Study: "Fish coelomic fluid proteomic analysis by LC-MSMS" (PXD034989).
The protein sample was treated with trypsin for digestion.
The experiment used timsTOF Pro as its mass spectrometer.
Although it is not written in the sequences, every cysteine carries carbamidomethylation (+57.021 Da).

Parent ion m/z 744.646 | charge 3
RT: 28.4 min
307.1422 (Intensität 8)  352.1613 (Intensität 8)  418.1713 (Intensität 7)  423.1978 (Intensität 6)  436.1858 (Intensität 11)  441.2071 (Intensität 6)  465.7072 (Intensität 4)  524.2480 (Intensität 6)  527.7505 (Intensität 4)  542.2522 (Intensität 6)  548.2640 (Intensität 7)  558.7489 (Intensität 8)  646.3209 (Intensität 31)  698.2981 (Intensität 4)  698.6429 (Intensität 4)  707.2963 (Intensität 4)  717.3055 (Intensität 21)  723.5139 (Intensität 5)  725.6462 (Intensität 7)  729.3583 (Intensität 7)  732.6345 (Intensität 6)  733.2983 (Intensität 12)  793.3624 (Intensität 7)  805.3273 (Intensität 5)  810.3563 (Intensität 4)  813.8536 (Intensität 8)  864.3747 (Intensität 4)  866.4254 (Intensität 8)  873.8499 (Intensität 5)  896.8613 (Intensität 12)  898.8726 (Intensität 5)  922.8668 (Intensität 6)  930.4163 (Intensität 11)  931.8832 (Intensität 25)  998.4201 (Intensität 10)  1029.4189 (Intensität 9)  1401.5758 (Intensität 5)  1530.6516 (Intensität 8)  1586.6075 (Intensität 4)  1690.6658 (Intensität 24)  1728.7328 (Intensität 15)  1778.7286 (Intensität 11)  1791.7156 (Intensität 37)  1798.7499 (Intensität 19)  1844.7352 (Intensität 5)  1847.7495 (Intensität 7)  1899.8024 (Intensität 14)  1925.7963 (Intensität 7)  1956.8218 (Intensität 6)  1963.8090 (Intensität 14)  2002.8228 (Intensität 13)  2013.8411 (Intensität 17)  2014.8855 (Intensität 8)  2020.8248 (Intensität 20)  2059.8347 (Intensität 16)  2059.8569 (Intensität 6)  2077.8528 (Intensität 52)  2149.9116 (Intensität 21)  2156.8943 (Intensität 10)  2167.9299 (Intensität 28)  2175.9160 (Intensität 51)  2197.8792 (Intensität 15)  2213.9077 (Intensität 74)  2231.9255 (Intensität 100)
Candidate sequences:
1. GPGGTATCNNGEWHM[Oxidation]PIECK, probability 99%
PTMs: oxidation on M15
Chemical formula: C91H138N28O32S3
Calculated monoisotopic mass: 2230.9194 Da
Intensity explained: 59%
Fragment ions: 2231.9255 precursor+, 2077.8528 y18+, 1791.7156 y14+, 646.3209 y5+, 931.8832 y15++, 1690.6658 y13+, 2020.8248 y17+, 1798.7499 y15-CH4SO+, 2013.8411 y18-CH4SO+, 2059.8347 y18-H2O+, 1899.8024 y16-CH4SO+, 1963.8090 y16+, 2002.8228 y17-H2O+, 930.4163 y7+, 1778.7286 b17-H2O+, 436.1858 y3+, 2156.8943 y19-H2O+, 1530.6516 y12+, 558.7489 y8++, 307.1422 y2+, 352.1613 b5-H2O+, 1925.7963 b18+, 418.1713 y3-H2O+, 729.3583 y6-CH4SO+, 793.3624 y6+, 922.8668 y15-H2O++, 542.2522 b7+, 524.2480 b7-H2O+, 423.1978 b6-H2O+, 1956.8218 y17-CH4SO+, 441.2071 b6+, 898.8726 b17++, 1844.7352 y15-H2O+, 1586.6075 b15+, 465.7072 y7++